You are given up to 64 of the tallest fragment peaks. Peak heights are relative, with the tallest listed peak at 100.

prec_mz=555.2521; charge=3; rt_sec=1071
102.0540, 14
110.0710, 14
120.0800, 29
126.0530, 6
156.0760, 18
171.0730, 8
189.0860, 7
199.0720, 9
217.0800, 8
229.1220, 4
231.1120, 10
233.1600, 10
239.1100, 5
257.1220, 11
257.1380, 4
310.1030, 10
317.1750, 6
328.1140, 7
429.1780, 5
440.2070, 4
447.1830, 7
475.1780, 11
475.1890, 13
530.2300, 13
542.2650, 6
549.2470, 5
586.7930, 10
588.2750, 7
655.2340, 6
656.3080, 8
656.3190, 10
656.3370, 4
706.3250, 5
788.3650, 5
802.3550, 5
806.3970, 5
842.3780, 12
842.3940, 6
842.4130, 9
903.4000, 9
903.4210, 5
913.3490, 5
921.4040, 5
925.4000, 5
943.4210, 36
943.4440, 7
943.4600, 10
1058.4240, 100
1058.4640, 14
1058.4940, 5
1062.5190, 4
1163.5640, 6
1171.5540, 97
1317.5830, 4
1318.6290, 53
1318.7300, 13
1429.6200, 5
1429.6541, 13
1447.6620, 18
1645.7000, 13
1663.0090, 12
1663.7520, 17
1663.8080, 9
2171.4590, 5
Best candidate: ESEFLDTWNRETH (0.99)
Molecular formula: C72H102N20O26
Calculated monoisotopic mass: 1662.7274 Da
Backbone bonds with an ion: 10 of 12
Neutral mass: 1662.734 Da
Fragment matches: [(102.0540, "a1+"), (110.0710, "imm. H"), (120.0800, "imm. F"), (156.0760, "y1+"), (189.0860, "a2+"), (199.0720, "b2-H2O+"), (217.0800, "b2+"), (229.1220, "internal LD"), (239.1100, "y2-H2O+"), (257.1220, "y2+"), (328.1140, "b3-H2O+"), (440.2070, "y10+++"), (475.1780, "b4-H2O+"), (542.2650, "y4+"), (549.2470, "p-H2O+++"), (588.2750, "b5-H2O+"), (656.3080, "y5+"), (842.3940, "y6+"), (925.4000, "y7-H2O+"), (943.4440, "y7+"), (1058.4640, "y8+"), (1171.5540, "y9+"), (1318.6290, "y10+"), (1429.6541, "y11-H2O+"), (1447.6620, "y11+"), (1663.7520, "p+")]

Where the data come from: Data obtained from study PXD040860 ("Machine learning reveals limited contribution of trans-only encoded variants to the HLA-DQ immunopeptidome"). The sample was taken from Homo sapiens. Sample details: run type: fraction series; strain: IHW09061; material: HLA-homozygous B lymphoblastoid cells; medium: RPMI with 15% fetal bovine serum and sodium pyruvate; extract: HLA-DQ-bound peptides (SPVL3 antibody affinity eluate); fraction: RP-HPLC fraction 21. These are peptides measured without any protease digest. Which instrument? TripleTOF 5600.